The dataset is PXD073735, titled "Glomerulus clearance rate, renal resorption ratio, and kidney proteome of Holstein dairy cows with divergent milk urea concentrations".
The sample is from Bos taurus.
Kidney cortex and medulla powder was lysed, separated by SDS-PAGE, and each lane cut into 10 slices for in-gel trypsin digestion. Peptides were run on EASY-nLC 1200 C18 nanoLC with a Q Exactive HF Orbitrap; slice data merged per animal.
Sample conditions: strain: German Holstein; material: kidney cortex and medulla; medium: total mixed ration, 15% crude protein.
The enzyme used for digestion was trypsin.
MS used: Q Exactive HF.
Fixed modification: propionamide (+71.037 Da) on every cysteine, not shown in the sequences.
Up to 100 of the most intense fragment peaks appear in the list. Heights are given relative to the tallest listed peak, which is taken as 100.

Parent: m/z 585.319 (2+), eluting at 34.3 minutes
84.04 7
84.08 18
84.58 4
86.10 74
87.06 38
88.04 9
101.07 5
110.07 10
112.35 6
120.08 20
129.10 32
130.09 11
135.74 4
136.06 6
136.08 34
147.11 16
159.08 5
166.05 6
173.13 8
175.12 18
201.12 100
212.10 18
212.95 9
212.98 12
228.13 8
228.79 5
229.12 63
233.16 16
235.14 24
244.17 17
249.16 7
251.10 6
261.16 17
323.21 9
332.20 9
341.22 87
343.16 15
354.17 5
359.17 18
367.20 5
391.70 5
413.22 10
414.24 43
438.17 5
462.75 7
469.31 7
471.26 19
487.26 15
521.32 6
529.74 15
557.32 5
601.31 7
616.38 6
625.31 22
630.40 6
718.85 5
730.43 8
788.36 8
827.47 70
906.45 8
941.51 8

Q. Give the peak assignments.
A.
84.08 K-NH3 immonium
86.10 L/I immonium
87.06 N immonium
88.04 a1
120.08 F immonium
129.10 y1-H2O
130.09 y1-NH3
147.11 y1
201.12 a2
212.10 NP internal
228.13 LN internal
229.12 b2
244.17 y2
341.22 y3
343.16 b3
359.17 PNF internal
414.24 y7++
462.75 y8-NH3++
469.31 y4
471.26 y8++
487.26 PNFK internal
616.38 y5
730.43 y6
827.47 y7
941.51 y8

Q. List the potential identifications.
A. DLNPNFKPPK (prob. 0.99)

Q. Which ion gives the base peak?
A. That's a2 at m/z 201.12, in other words the first 2 residues (DL), charge 1+, minus CO.

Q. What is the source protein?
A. Asparagine--tRNA ligase, cytoplasmic (NARS, Q2KJG3), residues 387 to 396; number of other genes with the same peptide: 1.